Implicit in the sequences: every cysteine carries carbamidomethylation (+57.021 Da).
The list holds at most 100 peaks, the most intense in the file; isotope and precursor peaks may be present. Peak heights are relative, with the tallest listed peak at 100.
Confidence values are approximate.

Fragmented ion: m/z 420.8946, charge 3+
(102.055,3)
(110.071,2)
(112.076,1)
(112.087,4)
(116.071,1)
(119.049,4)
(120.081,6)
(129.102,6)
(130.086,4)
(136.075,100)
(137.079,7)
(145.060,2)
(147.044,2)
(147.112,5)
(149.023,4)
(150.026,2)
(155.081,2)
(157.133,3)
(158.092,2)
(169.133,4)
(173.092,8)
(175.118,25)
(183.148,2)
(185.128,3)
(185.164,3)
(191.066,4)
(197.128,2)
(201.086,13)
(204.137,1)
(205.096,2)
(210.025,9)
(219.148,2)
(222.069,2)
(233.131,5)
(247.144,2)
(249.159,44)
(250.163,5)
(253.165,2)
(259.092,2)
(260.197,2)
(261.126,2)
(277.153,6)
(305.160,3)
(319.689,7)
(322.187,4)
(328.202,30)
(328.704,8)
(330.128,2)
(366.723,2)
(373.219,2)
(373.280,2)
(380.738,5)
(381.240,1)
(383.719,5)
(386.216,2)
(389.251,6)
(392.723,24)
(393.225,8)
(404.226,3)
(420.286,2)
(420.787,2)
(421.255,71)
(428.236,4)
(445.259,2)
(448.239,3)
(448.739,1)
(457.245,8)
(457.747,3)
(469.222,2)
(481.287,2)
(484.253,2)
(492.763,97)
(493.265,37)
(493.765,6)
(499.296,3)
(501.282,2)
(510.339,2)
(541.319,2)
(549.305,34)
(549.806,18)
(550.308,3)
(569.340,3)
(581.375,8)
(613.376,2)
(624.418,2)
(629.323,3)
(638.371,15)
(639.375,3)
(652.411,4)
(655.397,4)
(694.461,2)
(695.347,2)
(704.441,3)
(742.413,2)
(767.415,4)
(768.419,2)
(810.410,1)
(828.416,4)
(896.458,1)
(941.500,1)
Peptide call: YLAEEPINRR
Confidence in the match: near certain, 99%
Close rivals: n/a
PTMs: none
Elemental formula: C55H89N17O17
Calculated monoisotopic mass: 1259.6622 Da
Precursor error: -0.2 ppm
Share of listed intensity explained: 70%
Bonds covered: 7 of 9
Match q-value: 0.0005
Identified fragments: [(102.055, "E immonium"), (112.087, "R-NH3 immonium"), (136.075, "Y immonium"), (137.079, "Y immonium M+1"), (157.133, "internal LA-CO"), (158.092, "y1-NH3"), (173.092, "internal AE-CO"), (175.118, "y1"), (185.128, "internal LA"), (201.086, "internal AE"), (249.159, "a2"), (250.163, "a2 M+1"), (259.092, "internal EE"), (277.153, "b2"), (319.689, "y5-NH3++"), (328.202, "y5++"), (328.704, "y5++ M+1"), (330.128, "internal AEE"), (383.719, "y6-H2O++"), (392.723, "y6++"), (393.225, "y6++ M+1"), (428.236, "y3-NH3"), (445.259, "y3"), (448.239, "y7-H2O++"), (448.739, "y7-H2O++ M+1"), (457.245, "y7++"), (457.747, "y7++ M+1"), (481.287, "internal PINR"), (484.253, "y8-NH3++"), (492.763, "y8++"), (493.265, "y8++ M+1"), (493.765, "y8++ M+2"), (541.319, "y4-NH3"), (549.305, "y9++"), (549.806, "y9++ M+1"), (550.308, "y9++ M+2"), (638.371, "y5-NH3"), (639.375, "y5-NH3 M+1"), (655.397, "y5"), (767.415, "y6-NH3"), (768.419, "y6-NH3 M+1"), (896.458, "y7-NH3")]

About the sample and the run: Recorded for this sample: organism: Homo sapiens; material: ancient dental calculus; protein fraction: insoluble (GuHCl). The proteins had been digested by trypsin.